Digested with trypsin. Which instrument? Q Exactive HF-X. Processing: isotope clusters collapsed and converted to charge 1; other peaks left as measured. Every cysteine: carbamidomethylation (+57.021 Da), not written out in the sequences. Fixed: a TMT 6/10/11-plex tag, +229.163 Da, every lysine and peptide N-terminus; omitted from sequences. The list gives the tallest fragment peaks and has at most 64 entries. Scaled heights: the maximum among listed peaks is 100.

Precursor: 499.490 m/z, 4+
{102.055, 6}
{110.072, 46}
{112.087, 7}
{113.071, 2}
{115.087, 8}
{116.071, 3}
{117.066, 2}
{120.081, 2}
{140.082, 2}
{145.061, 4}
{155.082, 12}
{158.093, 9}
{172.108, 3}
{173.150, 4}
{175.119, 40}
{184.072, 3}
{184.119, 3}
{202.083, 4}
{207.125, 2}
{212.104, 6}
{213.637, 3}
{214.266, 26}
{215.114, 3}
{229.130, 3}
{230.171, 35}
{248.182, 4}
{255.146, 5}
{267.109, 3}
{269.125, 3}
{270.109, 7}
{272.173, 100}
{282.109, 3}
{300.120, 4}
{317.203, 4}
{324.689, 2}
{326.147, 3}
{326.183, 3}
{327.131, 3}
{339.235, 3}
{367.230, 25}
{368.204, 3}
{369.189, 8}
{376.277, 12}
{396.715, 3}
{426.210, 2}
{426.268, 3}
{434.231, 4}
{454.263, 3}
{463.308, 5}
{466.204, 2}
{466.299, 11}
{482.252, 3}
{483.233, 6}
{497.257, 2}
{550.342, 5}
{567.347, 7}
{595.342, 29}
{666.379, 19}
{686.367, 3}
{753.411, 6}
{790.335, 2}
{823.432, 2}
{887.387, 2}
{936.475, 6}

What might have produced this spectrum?
HVEASGGSGPGDSGPSDPR
Estimated confidence: almost certain

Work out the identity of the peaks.
mz,ion
175.119,y1 +R
272.173,y2 +P
887.387,y9
367.230,b1 +H
184.119,b1++
466.299,b2 +V
595.342,b3 +E
666.379,b4 +A
753.411,b5 +S
434.231,b7++ +GG
158.093,y1-NH3
255.146,y2-NH3
369.189,y3-H2O
324.689,b4-H2O++
368.204,b5-H2O++
396.715,b6-H2O++
936.475,b8-H2O
497.257,b9-H2O++
339.235,a1
567.347,a3
117.066,internal SG-CO
145.061,internal SG
155.082,internal GP
184.072,internal SGG-H2O
202.083,internal SGG
212.104,internal GPG
270.109,internal PGD
282.109,internal PSD-H2O
300.120,internal PSD
327.131,internal GPGD
102.055,immonium E
110.072,immonium H
112.087,immonium R-NH3
230.171,intact tag

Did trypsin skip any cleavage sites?
No missed sites.

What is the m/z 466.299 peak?
At m/z 466.299 the ion is b2, which denotes the first 2 residues (HV), charge 1+.